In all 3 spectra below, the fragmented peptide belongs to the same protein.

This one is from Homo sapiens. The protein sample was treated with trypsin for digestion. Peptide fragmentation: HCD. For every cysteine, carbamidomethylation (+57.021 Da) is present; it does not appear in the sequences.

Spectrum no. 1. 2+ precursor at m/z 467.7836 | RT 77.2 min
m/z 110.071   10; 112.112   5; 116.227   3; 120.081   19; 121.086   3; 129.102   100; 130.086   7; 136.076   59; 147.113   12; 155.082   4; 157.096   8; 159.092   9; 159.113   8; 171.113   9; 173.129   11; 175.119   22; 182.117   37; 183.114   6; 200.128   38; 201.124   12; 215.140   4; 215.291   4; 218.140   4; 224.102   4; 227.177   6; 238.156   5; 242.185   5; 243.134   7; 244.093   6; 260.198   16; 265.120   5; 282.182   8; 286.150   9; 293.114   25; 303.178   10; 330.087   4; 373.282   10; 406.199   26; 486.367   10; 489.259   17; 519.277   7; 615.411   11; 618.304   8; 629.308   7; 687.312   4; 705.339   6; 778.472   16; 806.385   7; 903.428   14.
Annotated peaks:
147.113	y1
260.198	y2
373.282	y3
486.367	y4
615.411	y5
778.472	y6
157.096	b2
130.086	y1-NH3
242.185	y2-H2O
129.102	a2
406.199	YEL internal
136.076	Y immonium
Ranked matches:
1. GVYELLLK, probability 99%

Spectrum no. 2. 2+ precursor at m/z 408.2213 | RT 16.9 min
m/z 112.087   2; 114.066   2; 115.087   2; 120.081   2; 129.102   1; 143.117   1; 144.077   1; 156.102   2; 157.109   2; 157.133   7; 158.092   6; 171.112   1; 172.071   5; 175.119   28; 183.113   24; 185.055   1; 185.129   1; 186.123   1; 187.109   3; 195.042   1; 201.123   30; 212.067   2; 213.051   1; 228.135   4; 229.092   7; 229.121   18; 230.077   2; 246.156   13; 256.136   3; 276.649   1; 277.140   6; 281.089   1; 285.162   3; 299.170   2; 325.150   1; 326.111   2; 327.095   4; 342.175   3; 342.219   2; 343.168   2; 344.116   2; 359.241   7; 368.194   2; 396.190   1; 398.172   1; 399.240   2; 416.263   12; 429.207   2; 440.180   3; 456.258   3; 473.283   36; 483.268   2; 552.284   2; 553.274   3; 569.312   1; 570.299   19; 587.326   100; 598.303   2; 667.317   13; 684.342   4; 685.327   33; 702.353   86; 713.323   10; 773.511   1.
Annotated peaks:
175.119	y1
246.156	y2
359.241	y3
416.263	y4
473.283	y5
587.326	y6
702.353	y7
229.121	b2
157.109	y1-H2O
158.092	y1-NH3
342.219	y3-NH3
399.240	y4-NH3
456.258	y5-NH3
684.342	y7-H2O
685.327	y7-NH3
325.150	b3-H2O
440.180	b5-NH3
552.284	b6-H2O
201.123	a2
143.117	GL-CO internal
144.077	NG-CO internal
157.133	LA-CO internal
171.112	GL internal
172.071	NG internal
185.129	LA internal
228.135	GGL internal
229.092	NGG internal
230.077	DN internal
299.170	GGLA internal
342.175	NGGL internal
112.087	R-NH3 immonium
Ranked matches:
1. LDNGGLAR, probability 99%

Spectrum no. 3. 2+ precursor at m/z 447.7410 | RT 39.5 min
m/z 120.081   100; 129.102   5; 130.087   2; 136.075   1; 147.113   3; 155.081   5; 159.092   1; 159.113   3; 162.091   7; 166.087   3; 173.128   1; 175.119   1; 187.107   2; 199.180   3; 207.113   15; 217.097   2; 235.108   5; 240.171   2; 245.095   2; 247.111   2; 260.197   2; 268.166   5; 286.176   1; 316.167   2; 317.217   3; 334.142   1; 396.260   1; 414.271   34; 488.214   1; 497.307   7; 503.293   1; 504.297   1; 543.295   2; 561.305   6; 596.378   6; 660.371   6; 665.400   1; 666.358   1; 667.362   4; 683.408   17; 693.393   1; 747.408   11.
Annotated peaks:
147.113	y1
260.197	y2
317.217	y3
414.271	y4
561.305	y5
660.371	y6
747.408	y7
235.108	b2
129.102	y1-H2O
130.087	y1-NH3
396.260	y4-H2O
497.307	y5-CH4SO
596.378	y6-CH4SO
683.408	y7-CH4SO
217.097	b2-H2O
316.167	b3-H2O
207.113	a2
155.081	PG internal
159.113	SV-CO internal
187.107	SV internal
245.095	M(ox)P internal
247.111	VM(ox) internal
268.166	PGL internal
334.142	SVM(ox) internal
120.081	F immonium
Ranked matches:
1. FSVM(ox)PGLK, probability 99%

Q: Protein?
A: Inter-alpha-trypsin inhibitor heavy chain H4 (ITIH4, Q14624).

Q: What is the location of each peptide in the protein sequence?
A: GVYELLLK (155-162), LDNGGLAR (431-438), FSVMPGLK (819-826).

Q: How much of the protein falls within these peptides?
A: In residues: 24 of 930, or 3%.